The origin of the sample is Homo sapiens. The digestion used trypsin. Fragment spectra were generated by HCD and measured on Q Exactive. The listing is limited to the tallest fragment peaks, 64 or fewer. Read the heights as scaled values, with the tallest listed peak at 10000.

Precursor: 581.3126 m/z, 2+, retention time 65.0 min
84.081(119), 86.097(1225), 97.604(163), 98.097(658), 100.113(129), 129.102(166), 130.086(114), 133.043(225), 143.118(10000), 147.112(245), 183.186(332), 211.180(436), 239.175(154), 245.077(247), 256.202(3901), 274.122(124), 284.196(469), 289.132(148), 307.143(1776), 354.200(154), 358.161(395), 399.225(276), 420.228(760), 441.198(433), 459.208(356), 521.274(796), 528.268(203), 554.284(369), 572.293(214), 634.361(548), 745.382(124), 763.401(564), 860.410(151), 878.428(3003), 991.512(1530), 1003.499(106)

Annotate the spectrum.
immonium K-NH3 = 84.08, immonium L/I = 86.10, y1-H2O = 129.10, y1-NH3 = 130.09, immonium C(cam) = 133.04, a1 = 143.12, y1 = 147.11, int(DE) = 245.08, a2 = 256.20, int(LC[+57.0215]) = 274.12, b2 = 284.20, y2-H2O = 289.13, y2 = 307.14, int(LDE) = 358.16, b3 = 399.23, y3 = 420.23, int(DELT) = 459.21, y4 = 521.27, b4 = 528.27, y5 = 634.36, y6 = 763.40, y7-H2O = 860.41, y7 = 878.43, y8 = 991.51

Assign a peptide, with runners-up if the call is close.
[+57.0215]-ILDELTLC[+57.0215]K
P(correct): 0.85

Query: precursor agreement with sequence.
By calculation the m/z is 581.3128, which means an error of -0.4 ppm.